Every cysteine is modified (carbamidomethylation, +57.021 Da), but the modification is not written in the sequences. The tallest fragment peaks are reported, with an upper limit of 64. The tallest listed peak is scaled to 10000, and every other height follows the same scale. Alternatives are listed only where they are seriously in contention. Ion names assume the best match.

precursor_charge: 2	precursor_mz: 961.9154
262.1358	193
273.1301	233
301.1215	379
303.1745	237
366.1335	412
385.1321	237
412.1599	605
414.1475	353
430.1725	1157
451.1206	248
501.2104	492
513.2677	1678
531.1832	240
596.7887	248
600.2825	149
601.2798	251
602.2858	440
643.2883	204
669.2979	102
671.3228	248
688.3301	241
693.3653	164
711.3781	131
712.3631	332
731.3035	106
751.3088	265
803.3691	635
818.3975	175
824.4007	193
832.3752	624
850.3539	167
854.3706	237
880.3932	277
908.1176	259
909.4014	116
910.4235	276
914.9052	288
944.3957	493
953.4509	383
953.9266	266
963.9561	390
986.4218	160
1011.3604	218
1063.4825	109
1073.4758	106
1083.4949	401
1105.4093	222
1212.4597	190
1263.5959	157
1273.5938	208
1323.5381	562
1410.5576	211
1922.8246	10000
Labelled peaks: 1922.8246 -> precursor+, 513.2677 -> y5+, 430.1725 -> b3+, 832.3752 -> b7-H2O+, 412.1599 -> b3-H2O+, 1323.5381 -> y12+, 501.2104 -> b4+, 880.3932 -> y16++, 273.1301 -> a2+, 1410.5576 -> b12+, 262.1358 -> y2+, 1212.4597 -> b10+, 693.3653 -> y7-H2O+, 986.4218 -> y9+, 600.2825 -> b5+, 711.3781 -> y7+, 1073.4758 -> y10+, 669.2979 -> b6-H2O+
Candidate: YHEAVSYSCDPTPGPDK
Confidence: near certain
Mods: only the fixed ones; Chemical formula: C83H119N21O30S; Calculated mass: 1921.8152 Da; Mass error: +0.5 ppm; Intensity explained: 64%; Backbone bonds with an ion: 9 of 16; Taxon: Mus musculus; Order not fixed by the main ion series: H2-E3, S6-Y7, C9-D10, P11-T12, P13-P15, D16-K17

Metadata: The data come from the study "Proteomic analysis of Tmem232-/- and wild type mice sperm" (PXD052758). The sample comes from Mus musculus. Conditions of this sample: material: sperm from caudal epididymis; time: 8 weeks old; multiplexed genotypes: Tmem232 knockout and wild type. Digestion enzyme: trypsin. Spectrometer: timsTOF Pro. Multiply charged fragments may be listed at their singly charged m/z, since the data were charge-deconvoluted.